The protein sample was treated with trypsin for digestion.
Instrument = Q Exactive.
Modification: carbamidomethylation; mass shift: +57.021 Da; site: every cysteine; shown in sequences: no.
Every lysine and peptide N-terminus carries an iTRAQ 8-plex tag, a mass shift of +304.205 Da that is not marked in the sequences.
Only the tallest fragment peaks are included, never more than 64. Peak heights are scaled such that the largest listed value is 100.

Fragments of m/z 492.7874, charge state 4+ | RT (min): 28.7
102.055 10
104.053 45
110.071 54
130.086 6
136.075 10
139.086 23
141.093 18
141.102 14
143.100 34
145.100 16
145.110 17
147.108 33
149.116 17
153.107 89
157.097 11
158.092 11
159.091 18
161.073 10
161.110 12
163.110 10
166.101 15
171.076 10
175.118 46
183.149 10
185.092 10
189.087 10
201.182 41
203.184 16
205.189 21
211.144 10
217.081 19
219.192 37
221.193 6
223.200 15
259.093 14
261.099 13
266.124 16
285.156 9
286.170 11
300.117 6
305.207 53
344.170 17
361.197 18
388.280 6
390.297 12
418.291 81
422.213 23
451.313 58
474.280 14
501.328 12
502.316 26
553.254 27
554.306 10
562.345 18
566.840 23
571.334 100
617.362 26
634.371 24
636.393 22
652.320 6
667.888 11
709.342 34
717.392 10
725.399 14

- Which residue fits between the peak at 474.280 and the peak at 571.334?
  The step is 97.054; proline (P) has residue mass 97.053 and matches it.

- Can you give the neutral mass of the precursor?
  Evaluating 4 × (m/z − 1.00728) gives 1967.120 Da.

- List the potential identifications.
  LTDTTEKPLWR
How sure: confident, 99%

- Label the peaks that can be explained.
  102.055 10 imm E
104.053 45 n/a
110.071 54 n/a
130.086 6 n/a
136.075 10 n/a
139.086 23 n/a
141.093 18 n/a
141.102 14 n/a
143.100 34 n/a
145.100 16 n/a
145.110 17 n/a
147.108 33 n/a
149.116 17 n/a
153.107 89 n/a
157.097 11 n/a
158.092 11 y1-17
159.091 18 imm W
161.073 10 n/a
161.110 12 n/a
163.110 10 n/a
166.101 15 n/a
171.076 10 n/a
175.118 46 y1
183.149 10 n/a
185.092 10 n/a
189.087 10 n/a
201.182 41 n/a
203.184 16 n/a
205.189 21 n/a
211.144 10 n/a
217.081 19 n/a
219.192 37 n/a
221.193 6 n/a
223.200 15 n/a
259.093 14 n/a
261.099 13 n/a
266.124 16 n/a
285.156 9 n/a
286.170 11 y4^2
300.117 6 n/a
305.207 53 n/a
344.170 17 y2-17
361.197 18 y2
388.280 6 n/a
390.297 12 a1
418.291 81 b1
422.213 23 n/a
451.313 58 n/a
474.280 14 y3
501.328 12 b2-18
502.316 26 y5^2
553.254 27 n/a
554.306 10 y4-17
562.345 18 n/a
566.840 23 y6^2
571.334 100 y4
617.362 26 y7^2
634.371 24 b3
636.393 22 n/a
652.320 6 n/a
667.888 11 y8^2
709.342 34 n/a
717.392 10 n/a
725.399 14 y9^2